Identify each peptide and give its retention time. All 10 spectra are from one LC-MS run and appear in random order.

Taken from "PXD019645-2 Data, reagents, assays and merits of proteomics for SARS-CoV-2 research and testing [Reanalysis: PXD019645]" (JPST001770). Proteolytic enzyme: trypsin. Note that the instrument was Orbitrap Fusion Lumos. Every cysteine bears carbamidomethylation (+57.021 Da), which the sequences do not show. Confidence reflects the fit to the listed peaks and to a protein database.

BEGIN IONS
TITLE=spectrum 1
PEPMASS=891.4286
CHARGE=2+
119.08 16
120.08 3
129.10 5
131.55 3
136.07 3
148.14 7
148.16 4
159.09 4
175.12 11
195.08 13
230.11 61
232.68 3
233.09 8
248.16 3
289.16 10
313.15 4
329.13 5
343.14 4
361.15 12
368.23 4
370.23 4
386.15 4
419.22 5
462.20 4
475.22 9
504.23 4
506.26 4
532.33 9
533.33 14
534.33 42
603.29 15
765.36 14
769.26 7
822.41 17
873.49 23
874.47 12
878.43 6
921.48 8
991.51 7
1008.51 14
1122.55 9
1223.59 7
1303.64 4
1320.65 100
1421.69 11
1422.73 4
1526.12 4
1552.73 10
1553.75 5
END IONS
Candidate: TQMTPTNSVSFLGENR
Posterior probability: 99%
Fragment matches: 120.08 = imm. F; 175.12 = y1; 230.11 = b2; 233.09 = MT internal; 289.16 = y2; 313.15 = PTN internal; 343.14 = b3-H2O; 361.15 = b3; 462.20 = b4; 475.22 = y4; 603.29 = y11-H2O 2+; 822.41 = y7; 921.48 = y8; 1008.51 = y9; 1122.55 = y10; 1223.59 = y11; 1303.64 = y12-NH3; 1320.65 = y12; 1421.69 = y13; 1552.73 = y14
Recorded at 10.9 min

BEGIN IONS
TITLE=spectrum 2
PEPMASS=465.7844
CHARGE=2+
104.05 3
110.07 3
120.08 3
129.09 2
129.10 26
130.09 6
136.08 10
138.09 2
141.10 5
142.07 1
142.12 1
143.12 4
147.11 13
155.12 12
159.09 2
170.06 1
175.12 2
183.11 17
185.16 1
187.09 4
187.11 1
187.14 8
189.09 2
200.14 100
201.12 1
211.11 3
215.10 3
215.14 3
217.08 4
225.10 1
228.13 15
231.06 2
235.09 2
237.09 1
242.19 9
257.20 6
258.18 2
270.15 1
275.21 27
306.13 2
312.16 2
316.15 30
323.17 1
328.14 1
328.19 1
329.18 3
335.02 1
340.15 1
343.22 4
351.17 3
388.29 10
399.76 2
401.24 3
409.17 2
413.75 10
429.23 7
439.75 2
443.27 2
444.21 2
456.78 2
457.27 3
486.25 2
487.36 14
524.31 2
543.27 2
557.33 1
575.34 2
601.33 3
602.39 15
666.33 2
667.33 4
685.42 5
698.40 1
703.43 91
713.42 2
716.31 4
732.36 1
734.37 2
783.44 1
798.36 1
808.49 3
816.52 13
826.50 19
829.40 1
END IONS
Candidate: NLTDVIKK
Posterior probability: 99%
Fragment matches: 129.10 = y1-H2O; 130.09 = y1-NH3; 147.11 = y1; 187.11 = DV-CO internal; 187.14 = LT-CO internal; 189.09 = TD-CO internal; 200.14 = a2; 211.11 = b2-NH3; 215.10 = DV internal; 215.14 = LT internal; 217.08 = TD internal; 228.13 = b2; 242.19 = IK internal; 257.20 = y2-H2O; 258.18 = y2-NH3; 275.21 = y2; 312.16 = b3-NH3; 316.15 = TDV internal; 328.19 = DVI internal; 329.18 = b3; 343.22 = y6-H2O 2+; 388.29 = y3; 399.76 = y7-H2O 2+; 429.23 = LTDV internal; 444.21 = b4; 456.78 = precursor-H2O 2+; 457.27 = precursor-NH3 2+; 487.36 = y4; 543.27 = b5; 602.39 = y5; 685.42 = y6-H2O; 703.43 = y6; 816.52 = y7
Recorded at 6.6 min

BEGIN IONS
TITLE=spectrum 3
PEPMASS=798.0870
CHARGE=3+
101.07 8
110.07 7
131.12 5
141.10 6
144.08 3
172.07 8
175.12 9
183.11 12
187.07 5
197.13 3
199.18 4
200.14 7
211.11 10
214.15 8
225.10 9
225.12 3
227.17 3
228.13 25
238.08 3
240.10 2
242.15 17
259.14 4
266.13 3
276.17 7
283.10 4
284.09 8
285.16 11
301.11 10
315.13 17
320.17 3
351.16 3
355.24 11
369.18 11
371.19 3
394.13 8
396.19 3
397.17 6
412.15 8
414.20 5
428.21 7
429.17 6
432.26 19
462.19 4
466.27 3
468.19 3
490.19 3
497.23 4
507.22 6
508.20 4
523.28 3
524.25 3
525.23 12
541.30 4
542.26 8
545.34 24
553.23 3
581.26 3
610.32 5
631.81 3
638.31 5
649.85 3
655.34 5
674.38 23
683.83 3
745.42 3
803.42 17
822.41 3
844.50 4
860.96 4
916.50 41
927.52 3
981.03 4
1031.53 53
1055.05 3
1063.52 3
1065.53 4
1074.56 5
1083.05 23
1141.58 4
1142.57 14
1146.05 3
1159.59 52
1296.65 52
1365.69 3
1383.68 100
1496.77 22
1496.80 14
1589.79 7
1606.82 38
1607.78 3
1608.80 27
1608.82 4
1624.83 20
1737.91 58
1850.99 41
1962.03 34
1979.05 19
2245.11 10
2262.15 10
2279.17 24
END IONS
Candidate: INGEQLLQISHQDLEELGVTR
Posterior probability: 99%
Fragment matches: 101.07 = imm. Q; 110.07 = imm. H; 144.08 = NG-CO internal; 172.07 = NG internal; 175.12 = y1; 187.07 = GE internal; 199.18 = LL-CO internal; 200.14 = a2; 211.11 = b2-NH3; 214.15 = QL-CO internal; 225.10 = SH internal; 227.17 = LL internal; 228.13 = b2; 242.15 = QL internal; 259.14 = y2-NH3; 266.13 = HQ internal; 276.17 = y2; 283.10 = NGE-H2O internal; 285.16 = b3; 301.11 = NGE internal; 315.13 = GEQ internal; 355.24 = QLL internal; 396.19 = b4-H2O; 397.17 = b4-NH3; 414.20 = b4; 428.21 = GEQL internal; 429.17 = NGEQ internal; 432.26 = y4; 525.23 = b5-NH3; 542.26 = b5; 545.34 = y5; 638.31 = b6-NH3; 655.34 = b6; 674.38 = y6; 683.83 = y12-NH3 2+; 803.42 = y7; 916.50 = y8; 981.03 = y17-H2O 2+; 1031.53 = y9; 1083.05 = y19 2+; 1141.58 = y10-H2O; 1142.57 = y10-NH3; 1159.59 = y10; 1296.65 = y11; 1383.68 = y12; 1496.77 = y13; 1606.82 = y14-H2O; 1607.78 = y14-NH3; 1624.83 = y14; 1737.91 = y15; 1850.99 = y16; 1962.03 = y17-NH3; 1979.05 = y17; 2262.15 = y20-NH3; 2279.17 = y20
Recorded at 15.2 min

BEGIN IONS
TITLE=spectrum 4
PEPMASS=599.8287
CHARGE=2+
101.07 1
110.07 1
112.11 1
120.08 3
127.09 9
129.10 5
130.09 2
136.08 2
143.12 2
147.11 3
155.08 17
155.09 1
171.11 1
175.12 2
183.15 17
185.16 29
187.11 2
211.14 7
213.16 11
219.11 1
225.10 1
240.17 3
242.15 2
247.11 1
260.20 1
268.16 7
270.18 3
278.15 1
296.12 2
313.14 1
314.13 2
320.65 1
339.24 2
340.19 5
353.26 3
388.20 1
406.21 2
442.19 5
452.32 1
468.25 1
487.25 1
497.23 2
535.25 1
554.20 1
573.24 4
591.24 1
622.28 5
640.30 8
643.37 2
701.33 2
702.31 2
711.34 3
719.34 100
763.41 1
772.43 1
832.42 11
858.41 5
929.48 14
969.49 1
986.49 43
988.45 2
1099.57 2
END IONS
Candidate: VLGPLPSEQMK
Posterior probability: 99%
Fragment matches: 101.07 = imm. Q; 127.09 = GP-CO internal; 129.10 = y1-H2O; 130.09 = y1-NH3; 143.12 = LG-CO internal; 147.11 = y1; 155.08 = GP internal; 171.11 = LG internal; 183.15 = PL-CO internal; 185.16 = a2; 211.14 = PL internal; 213.16 = b2; 268.16 = LGP internal; 270.18 = b3; 278.15 = y2; 296.12 = PSE-H2O internal; 314.13 = PSE internal; 388.20 = y3-H2O; 406.21 = y3; 442.19 = PSEQ internal; 535.25 = y4; 573.24 = PSEQM internal; 622.28 = y5; 701.33 = y6-H2O; 702.31 = y6-NH3; 719.34 = y6; 832.42 = y7; 929.48 = y8; 986.49 = y9; 1099.57 = y10
Recorded at 9.5 min

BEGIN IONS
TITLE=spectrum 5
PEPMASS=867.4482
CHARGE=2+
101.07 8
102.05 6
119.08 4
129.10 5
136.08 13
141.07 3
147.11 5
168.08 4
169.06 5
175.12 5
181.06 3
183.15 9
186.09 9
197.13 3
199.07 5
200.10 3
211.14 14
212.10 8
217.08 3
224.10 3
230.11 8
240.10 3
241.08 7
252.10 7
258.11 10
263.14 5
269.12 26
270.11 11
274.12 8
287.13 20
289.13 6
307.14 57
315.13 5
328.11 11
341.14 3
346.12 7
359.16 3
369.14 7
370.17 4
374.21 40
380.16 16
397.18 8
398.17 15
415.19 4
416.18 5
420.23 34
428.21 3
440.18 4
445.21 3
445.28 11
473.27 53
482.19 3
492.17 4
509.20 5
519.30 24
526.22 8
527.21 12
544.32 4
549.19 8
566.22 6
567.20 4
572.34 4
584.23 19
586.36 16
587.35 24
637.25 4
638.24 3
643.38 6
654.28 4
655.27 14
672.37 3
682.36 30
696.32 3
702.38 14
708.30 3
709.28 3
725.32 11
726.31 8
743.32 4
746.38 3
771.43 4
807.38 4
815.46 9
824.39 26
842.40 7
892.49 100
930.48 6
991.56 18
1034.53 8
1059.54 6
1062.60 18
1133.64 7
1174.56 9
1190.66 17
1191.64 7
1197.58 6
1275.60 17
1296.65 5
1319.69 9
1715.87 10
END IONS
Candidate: QGTQEGAAVPIYVICK
Posterior probability: 99%
Fragment matches: 101.07 = a1; 102.05 = imm. E; 129.10 = y1-H2O; 136.08 = imm. Y; 147.11 = y1; 168.08 = b2-H2O; 169.06 = b2-NH3; 183.15 = PI-CO internal; 186.09 = b2; 197.13 = VP internal; 200.10 = GAA internal; 211.14 = PI internal; 212.10 = TQ-H2O internal; 230.11 = TQ internal; 240.10 = QE-H2O internal; 258.11 = QE internal; 263.14 = YV internal; 269.12 = b3-H2O; 270.11 = b3-NH3; 274.12 = IC internal; 287.13 = b3; 289.13 = y2-H2O; 307.14 = y2; 315.13 = QEG internal; 341.14 = TQE-H2O internal; 359.16 = TQE internal; 374.21 = PIY internal; 397.18 = b4-H2O; 398.17 = b4-NH3; 415.19 = b4; 416.18 = GTQE internal; 420.23 = y3; 473.27 = VPIY internal; 519.30 = y4; 526.22 = b5-H2O; 527.21 = b5-NH3; 584.23 = b6-NH3; 586.36 = PIYVI internal; 654.28 = b7-H2O; 655.27 = b7-NH3; 682.36 = y5; 725.32 = b8-H2O; 726.31 = b8-NH3; 743.32 = b8; 746.38 = PIYVIC internal; 824.39 = b9-H2O; 842.40 = b9; 892.49 = y7; 991.56 = y8; 1034.53 = b11-H2O; 1062.60 = y9; 1133.64 = y10; 1190.66 = y11; 1197.58 = b12-H2O; 1296.65 = b13-H2O; 1319.69 = y12
Recorded at 11.7 min

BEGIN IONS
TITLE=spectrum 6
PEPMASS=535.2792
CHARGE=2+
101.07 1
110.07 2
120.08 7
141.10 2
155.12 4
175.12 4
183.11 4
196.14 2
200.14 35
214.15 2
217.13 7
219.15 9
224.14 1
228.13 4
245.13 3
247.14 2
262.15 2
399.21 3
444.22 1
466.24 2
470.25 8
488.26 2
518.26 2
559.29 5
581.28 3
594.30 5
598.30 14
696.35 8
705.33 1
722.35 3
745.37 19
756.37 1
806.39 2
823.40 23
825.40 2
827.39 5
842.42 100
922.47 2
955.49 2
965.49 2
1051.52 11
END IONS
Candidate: NIPFQAHSR
Posterior probability: 99%
Fragment matches: 101.07 = imm. Q; 110.07 = imm. H; 120.08 = imm. F; 175.12 = y1; 200.14 = a2; 217.13 = PF-CO internal; 228.13 = b2; 245.13 = PF internal; 262.15 = y2; 399.21 = y3; 444.22 = PFQA internal; 470.25 = y4; 581.28 = y5-NH3; 598.30 = y5; 745.37 = y6; 825.40 = y7-NH3; 842.42 = y7
Recorded at 5.3 min

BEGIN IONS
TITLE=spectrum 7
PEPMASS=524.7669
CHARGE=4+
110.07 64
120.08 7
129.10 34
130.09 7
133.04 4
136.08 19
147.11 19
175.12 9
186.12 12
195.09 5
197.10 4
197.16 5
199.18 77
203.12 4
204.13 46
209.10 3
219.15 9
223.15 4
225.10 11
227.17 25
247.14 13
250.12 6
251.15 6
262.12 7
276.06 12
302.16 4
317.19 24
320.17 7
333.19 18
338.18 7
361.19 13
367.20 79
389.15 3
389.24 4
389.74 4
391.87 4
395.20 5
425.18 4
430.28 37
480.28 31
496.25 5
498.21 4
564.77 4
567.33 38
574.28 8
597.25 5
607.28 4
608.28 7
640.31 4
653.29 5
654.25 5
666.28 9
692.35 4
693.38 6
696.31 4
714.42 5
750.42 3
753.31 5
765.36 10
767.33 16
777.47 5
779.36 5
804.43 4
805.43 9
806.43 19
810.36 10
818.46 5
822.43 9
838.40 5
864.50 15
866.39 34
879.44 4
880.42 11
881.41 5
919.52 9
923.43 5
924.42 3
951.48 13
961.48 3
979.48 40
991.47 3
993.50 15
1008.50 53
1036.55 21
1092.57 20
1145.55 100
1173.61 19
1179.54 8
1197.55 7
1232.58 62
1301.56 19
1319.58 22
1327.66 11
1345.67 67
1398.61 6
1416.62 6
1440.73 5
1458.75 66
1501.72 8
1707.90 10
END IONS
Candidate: CDLHAVNIHGDSPLHIAAR
Posterior probability: 99%
Fragment matches: 110.07 = imm. H; 133.04 = a1; 175.12 = y1; 276.06 = b2; 317.19 = y3; 389.15 = b3; 389.24 = y7 2+; 389.74 = y7 2+ M+1; 391.87 = y11 3+; 430.28 = y4; 567.33 = y5; 597.25 = b5; 696.31 = b6; 765.36 = b14 2+; 777.47 = y7; 810.36 = b7; 864.50 = y8; 923.43 = b8; 961.48 = b18 2+; 1036.55 = y10; 1173.61 = y11; 1301.56 = b12-H2O; 1319.58 = b12; 1398.61 = b13-H2O; 1416.62 = b13; 1707.90 = y16
Recorded at 9.0 min

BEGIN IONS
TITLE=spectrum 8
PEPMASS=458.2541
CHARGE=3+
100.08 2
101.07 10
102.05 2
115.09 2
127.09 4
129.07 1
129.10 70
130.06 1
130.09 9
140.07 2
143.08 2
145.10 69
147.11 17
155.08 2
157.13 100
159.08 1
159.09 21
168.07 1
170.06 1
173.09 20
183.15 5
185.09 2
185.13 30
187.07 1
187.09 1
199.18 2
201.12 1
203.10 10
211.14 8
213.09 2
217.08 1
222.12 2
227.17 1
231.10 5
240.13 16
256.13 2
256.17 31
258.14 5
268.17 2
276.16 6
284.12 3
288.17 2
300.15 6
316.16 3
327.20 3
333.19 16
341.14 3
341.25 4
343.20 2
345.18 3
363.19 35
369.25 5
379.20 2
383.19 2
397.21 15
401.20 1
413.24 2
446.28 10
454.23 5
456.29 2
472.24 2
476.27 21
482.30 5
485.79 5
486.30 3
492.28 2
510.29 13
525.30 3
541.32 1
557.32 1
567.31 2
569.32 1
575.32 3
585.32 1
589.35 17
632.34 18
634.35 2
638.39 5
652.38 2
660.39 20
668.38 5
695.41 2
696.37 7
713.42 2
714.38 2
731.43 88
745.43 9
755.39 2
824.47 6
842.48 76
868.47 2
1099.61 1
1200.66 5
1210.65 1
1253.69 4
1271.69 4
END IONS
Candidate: TATEKPLGELWK
Posterior probability: 99%
Fragment matches: 102.05 = imm. E; 129.10 = y1-H2O; 130.09 = y1-NH3; 145.10 = a2; 147.11 = y1; 155.08 = b2-H2O; 159.09 = imm. W; 173.09 = b2; 256.13 = b3-H2O; 268.17 = PLG internal; 300.15 = LGE internal; 316.16 = y2-NH3; 333.19 = y2; 397.21 = PLGE internal; 413.24 = LGEL internal; 446.28 = y3; 485.79 = y8 2+; 510.29 = PLGEL internal; 575.32 = y4; 632.34 = y5; 696.37 = PLGELW internal; 745.43 = y6; 824.47 = y7-H2O; 842.48 = y7; 1099.61 = y9; 1200.66 = y10; 1253.69 = y11-H2O; 1271.69 = y11
Recorded at 9.1 min

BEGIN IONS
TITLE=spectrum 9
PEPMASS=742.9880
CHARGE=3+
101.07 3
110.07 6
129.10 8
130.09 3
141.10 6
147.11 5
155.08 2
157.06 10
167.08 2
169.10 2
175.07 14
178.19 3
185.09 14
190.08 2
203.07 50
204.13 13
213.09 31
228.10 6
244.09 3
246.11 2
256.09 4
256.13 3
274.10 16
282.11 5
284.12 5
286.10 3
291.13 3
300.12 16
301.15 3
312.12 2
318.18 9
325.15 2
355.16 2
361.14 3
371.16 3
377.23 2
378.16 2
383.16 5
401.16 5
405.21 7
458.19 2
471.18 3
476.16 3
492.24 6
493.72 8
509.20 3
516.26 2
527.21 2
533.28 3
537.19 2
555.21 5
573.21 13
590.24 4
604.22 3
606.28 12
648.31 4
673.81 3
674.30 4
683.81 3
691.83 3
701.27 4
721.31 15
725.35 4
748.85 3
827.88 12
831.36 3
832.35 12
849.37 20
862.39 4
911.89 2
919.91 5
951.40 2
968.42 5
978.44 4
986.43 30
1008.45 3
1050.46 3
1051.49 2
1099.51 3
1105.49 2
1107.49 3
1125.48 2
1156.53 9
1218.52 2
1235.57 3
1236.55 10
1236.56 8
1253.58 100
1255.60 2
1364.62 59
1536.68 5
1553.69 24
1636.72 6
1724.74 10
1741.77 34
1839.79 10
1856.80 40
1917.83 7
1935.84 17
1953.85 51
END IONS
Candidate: SDAPDSTGDQPGLHQDNSSNGK
Posterior probability: 99%
Fragment matches: 101.07 = imm. Q; 110.07 = imm. H; 129.10 = y1-H2O; 130.09 = y1-NH3; 141.10 = AP-CO internal; 147.11 = y1; 155.08 = PG internal; 169.10 = AP internal; 175.07 = a2; 185.09 = PD-CO internal; 203.07 = b2; 204.13 = y2; 213.09 = PD internal; 244.09 = DQ internal; 246.11 = a3; 256.09 = b3-H2O; 274.10 = b3; 282.11 = PDS-H2O internal; 284.12 = DAP internal; 300.12 = PDS internal; 301.15 = y3-NH3; 318.18 = y3; 361.14 = DSTG internal; 371.16 = b4; 401.16 = PDST internal; 405.21 = y4; 458.19 = PDSTG internal; 492.24 = y5; 493.72 = y9 2+; 533.28 = PGLHQ internal; 555.21 = b6-H2O; 573.21 = b6; 606.28 = y6; 648.31 = PGLHQD internal; 721.31 = y7; 748.85 = y14 2+; 827.88 = y16 2+; 831.36 = y8-H2O; 832.35 = y8-NH3; 849.37 = y8; 862.39 = y17-H2O 2+; 968.42 = y9-H2O; 986.43 = y9; 1099.51 = y10; 1156.53 = y11; 1235.57 = y12-H2O; 1236.56 = y12-NH3; 1253.58 = y12; 1364.62 = y13-NH3; 1536.68 = y15-NH3; 1553.69 = y15; 1636.72 = y16-H2O; 1724.74 = y17-NH3; 1741.77 = y17; 1856.80 = y18; 1935.84 = y19-H2O; 1953.85 = y19
Recorded at 4.4 min

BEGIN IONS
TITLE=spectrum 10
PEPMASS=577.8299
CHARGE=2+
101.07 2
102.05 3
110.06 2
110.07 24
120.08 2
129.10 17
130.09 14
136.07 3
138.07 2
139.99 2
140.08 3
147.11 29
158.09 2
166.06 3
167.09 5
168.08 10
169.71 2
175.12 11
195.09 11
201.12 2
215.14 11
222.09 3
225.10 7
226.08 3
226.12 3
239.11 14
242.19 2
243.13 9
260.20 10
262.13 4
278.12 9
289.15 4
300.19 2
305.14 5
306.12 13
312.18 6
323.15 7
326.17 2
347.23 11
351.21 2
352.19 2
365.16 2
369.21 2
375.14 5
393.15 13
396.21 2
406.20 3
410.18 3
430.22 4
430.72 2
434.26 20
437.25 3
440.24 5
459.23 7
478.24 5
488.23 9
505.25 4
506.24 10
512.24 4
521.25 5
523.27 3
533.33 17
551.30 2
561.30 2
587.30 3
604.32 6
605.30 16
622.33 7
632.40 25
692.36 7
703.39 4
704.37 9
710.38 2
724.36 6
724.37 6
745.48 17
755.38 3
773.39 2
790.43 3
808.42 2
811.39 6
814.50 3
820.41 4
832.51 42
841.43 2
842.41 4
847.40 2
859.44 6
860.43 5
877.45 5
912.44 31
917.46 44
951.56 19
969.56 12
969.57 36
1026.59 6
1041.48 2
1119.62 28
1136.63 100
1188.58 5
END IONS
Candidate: QGHSIVVSSLK
Posterior probability: 99%
Fragment matches: 101.07 = a1; 110.07 = imm. H; 129.10 = y1-H2O; 130.09 = y1-NH3; 147.11 = y1; 158.09 = a2; 167.09 = GH-CO internal; 168.08 = b2-H2O; 195.09 = GH internal; 201.12 = SI internal; 225.10 = HS internal; 242.19 = y2-H2O; 260.20 = y2; 300.19 = SIV internal; 305.14 = b3-H2O; 306.12 = b3-NH3; 323.15 = b3; 347.23 = y3; 352.19 = b7-H2O 2+; 393.15 = b4-NH3; 410.18 = b4; 434.26 = y4; 437.25 = HSIV internal; 505.25 = b5-H2O; 506.24 = b5-NH3; 523.27 = b5; 533.33 = y5; 604.32 = b6-H2O; 605.30 = b6-NH3; 622.33 = b6; 632.40 = y6; 703.39 = b7-H2O; 704.37 = b7-NH3; 745.48 = y7; 808.42 = b8; 814.50 = y8-H2O; 832.51 = y8; 877.45 = b9-H2O; 951.56 = y9-H2O; 969.57 = y9; 1026.59 = y10
Recorded at 6.0 min